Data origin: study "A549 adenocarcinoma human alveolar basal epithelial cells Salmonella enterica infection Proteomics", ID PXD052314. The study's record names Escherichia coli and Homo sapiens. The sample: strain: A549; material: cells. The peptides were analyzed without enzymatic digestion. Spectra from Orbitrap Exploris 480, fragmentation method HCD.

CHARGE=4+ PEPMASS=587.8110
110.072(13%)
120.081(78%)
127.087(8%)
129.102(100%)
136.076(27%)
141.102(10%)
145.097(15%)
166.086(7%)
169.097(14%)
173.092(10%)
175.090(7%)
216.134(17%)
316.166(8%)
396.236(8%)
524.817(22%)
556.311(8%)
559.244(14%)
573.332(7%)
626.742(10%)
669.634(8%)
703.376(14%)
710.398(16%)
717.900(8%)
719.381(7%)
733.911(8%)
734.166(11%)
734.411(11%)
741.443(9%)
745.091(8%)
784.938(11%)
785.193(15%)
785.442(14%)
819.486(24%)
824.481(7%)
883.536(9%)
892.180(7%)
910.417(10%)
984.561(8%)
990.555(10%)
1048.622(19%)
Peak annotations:
m/z 573.332: y5
m/z 710.398: y6 +H
m/z 1048.622: y9 +PLK
m/z 524.817: y9(2+)
m/z 910.417: b8
m/z 556.311: y5-17
m/z 110.072: immonium H
m/z 120.081: immonium F
m/z 136.076: immonium Y
What it could be: {"SNFRSNFGYNIPLKHLADRV": "60%"}
Observed mass: 2347.215 Da